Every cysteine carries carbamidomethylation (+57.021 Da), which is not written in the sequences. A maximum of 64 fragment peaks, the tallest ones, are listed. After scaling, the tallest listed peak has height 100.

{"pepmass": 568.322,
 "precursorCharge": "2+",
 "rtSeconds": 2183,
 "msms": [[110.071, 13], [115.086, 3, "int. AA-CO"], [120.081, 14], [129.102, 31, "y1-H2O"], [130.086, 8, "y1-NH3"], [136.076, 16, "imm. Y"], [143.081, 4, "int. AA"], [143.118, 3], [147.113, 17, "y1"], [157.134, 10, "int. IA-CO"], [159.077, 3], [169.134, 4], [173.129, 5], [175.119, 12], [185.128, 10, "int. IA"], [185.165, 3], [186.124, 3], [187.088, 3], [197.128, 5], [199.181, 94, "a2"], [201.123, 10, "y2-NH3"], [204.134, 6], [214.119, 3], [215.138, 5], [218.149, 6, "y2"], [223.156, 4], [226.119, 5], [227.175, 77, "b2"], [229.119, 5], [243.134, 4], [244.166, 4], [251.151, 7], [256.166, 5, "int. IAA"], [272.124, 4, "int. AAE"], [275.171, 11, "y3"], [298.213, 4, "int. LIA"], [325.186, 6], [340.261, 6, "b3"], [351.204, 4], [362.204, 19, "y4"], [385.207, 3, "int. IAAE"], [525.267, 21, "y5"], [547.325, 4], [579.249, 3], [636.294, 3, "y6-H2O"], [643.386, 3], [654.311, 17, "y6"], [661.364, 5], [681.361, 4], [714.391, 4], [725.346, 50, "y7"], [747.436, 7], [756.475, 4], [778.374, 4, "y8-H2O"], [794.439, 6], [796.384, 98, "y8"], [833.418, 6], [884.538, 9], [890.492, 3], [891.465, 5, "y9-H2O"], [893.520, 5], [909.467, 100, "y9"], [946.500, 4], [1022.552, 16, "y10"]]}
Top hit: ILIAAEYSGAK
Estimated probability: 0.99
PTMs: none; Elemental formula: C52H86N12O16; Calculated mass: 1134.6285 Da; Intensity explained: 78%; Cleavages seen: 10 of 10

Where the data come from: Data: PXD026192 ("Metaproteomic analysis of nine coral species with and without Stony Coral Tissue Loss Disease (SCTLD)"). Recorded for this sample: organism: Dichocoenia stokesii; material: coral nubbin (tissue with skeleton). The proteins had been digested by trypsin. These spectra were measured on Orbitrap Fusion Lumos.